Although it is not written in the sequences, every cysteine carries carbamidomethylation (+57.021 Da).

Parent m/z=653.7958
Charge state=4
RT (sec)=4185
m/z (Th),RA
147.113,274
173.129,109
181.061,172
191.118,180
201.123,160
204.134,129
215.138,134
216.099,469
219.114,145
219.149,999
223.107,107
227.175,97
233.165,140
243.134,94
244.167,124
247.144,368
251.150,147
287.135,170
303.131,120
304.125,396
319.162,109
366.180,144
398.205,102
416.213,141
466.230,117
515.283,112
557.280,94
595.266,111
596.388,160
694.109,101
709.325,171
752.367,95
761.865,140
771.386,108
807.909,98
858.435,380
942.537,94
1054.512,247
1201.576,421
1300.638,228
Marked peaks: y1 147.113; b2 216.099; b3 287.135; y4 557.280; y6 771.386
Likeliest peptide: SQAFIEMETREDAMAMVDHCLK, 60%

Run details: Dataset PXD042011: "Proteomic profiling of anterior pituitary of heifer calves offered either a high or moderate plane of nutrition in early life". Organism(s): Bos taurus. Conditions of this sample: material: anterior pituitary; time: 21 weeks of age. The enzyme used for digestion was trypsin. The peptide ions were fragmented by HCD; the mass spectrometer was Q Exactive HF.